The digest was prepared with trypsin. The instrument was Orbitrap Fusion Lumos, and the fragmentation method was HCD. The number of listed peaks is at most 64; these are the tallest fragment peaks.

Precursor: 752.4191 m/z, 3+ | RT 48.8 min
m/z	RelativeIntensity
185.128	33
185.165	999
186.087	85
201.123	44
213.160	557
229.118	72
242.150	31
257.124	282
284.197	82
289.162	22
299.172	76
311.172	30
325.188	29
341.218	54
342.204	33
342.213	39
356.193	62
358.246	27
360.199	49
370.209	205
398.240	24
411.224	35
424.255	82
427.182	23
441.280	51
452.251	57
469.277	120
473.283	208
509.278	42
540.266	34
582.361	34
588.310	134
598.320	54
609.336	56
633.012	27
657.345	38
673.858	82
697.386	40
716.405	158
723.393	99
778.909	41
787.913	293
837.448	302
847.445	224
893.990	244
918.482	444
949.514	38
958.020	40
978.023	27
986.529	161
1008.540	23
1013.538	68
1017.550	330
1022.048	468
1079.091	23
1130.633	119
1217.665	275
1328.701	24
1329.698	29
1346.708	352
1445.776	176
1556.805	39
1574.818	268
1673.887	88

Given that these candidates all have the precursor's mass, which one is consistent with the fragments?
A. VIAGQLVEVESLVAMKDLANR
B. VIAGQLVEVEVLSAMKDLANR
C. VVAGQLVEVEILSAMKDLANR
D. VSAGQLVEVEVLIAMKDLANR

The answer is VIAGQLVEVESLVAMKDLANR, option A.

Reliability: near certain, 99%
Peak identities: int(IA) 185.128 | a(2)+ 185.165 | int(GQ) 186.087 | int(SL) 201.123 | b(2)+ 213.160 | int(VE) 229.118 | int(QL) 242.150 | int(AGQ) 257.124 | b(3)+ 284.197 | y(2)+ 289.162 | int(GQL) 299.172 | b(4)+ 341.218 | int(LVE) 342.204 | y(3)+ 360.199 | int(IAGQ) 370.209 | int(GQLV) 398.240 | a(5)+ 441.280 | b(5)-NH3+ 452.251 | b(5)+ 469.277 | y(4)+ 473.283 | y(9)++ 509.278 | b(6)+ 582.361 | y(5)+ 588.310 | y(11)++ 609.336 | y(12)++ 673.858 | y(6)+ 716.405 | y(13)++ 723.393 | y(14)-H2O++ 778.909 | y(14)++ 787.913 | y(15)++ 837.448 | y(7)+ 847.445 | y(16)++ 893.990 | y(8)+ 918.482 | y(17)-NH3++ 949.514 | y(17)++ 958.020 | y(18)-NH3++ 978.023 | y(18)++ 986.529 | y(19)-NH3++ 1013.538 | y(9)+ 1017.550 | y(19)++ 1022.048 | y(10)+ 1130.633 | y(11)+ 1217.665 | y(12)-H2O+ 1328.701 | y(12)-H2O+ M+1 1329.698 | y(12)+ 1346.708 | y(13)+ 1445.776 | y(14)-H2O+ 1556.805 | y(14)+ 1574.818 | y(15)+ 1673.887